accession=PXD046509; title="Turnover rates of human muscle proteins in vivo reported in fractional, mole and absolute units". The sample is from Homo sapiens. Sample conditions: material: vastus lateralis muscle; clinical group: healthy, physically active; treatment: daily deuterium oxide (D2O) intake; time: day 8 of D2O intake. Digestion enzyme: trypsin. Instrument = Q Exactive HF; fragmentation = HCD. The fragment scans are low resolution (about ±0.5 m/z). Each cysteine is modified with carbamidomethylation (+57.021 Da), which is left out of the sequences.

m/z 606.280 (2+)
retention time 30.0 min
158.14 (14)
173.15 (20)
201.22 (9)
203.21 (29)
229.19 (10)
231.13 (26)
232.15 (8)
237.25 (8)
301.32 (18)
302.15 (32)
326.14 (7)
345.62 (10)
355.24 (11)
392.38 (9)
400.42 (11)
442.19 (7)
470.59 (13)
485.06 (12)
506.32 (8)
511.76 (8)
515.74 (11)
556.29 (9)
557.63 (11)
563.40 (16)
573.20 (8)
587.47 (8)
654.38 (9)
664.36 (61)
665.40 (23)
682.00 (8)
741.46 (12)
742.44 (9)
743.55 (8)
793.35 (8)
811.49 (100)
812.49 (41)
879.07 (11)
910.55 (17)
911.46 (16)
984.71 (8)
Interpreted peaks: 158.14 [y1-NH3], 173.15 [b2], 302.15 [b3], 563.40 [y5], 664.36 [y6], 665.40 [y6 13C], 811.49 [y7], 812.49 [y7 13C], 910.55 [y8]
Proposed peptide: GDEVFTTTEGR, probability 99%
Mods: none
Theoretical neutral mass: 1210.5466 Da
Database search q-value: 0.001
Stretches of unproven order: G1-D2, T7-R11